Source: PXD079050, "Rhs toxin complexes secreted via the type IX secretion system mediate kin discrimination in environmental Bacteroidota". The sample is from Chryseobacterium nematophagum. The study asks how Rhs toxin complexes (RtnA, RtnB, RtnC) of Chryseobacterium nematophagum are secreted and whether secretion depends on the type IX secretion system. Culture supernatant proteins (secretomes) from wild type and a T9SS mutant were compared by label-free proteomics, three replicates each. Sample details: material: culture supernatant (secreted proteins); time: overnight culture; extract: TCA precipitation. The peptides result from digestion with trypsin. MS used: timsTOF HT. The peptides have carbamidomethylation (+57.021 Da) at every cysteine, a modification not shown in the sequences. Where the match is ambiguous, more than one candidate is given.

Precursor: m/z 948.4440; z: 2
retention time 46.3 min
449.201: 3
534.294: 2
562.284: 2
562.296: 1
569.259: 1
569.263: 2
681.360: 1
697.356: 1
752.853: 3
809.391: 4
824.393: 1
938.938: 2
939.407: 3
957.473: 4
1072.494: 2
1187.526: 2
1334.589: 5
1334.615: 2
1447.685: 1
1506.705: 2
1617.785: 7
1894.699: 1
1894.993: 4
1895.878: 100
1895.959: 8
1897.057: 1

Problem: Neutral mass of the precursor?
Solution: Take the m/z, subtract 1.00728, multiply what remains by 2, and you get 1894.873 Da.

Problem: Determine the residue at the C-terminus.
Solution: The residue is lysine (K).

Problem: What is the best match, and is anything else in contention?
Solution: YDLGLFDDPYKYGDSK
Confidence: 99%

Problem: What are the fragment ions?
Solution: y5+ at 569.26, y6+ at 697.36, y8+ at 957.47, y9+ at 1072.49, y10+ at 1187.53, y11+ at 1334.59, y12+ at 1447.69, y13++ at 752.85, y14+ at 1617.79, y14++ at 809.39, b4+ at 449.20, b5+ at 562.28, b7+ at 824.39, b8+ at 939.41, a5+ at 534.29, precursor+ at 1895.88

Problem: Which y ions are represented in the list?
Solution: y5, y6, y8, y9, y10, y11, y12, y13 and y14.

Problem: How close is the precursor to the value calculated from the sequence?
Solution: The m/z should be 948.4385 in theory, so the error is +5.8 ppm.

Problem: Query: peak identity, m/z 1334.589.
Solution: m/z 1334.589 = y11+; the last 11 residues (FDDPYKYGDSK), charge 1+.

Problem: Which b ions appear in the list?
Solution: b4, b5, b7 and b8.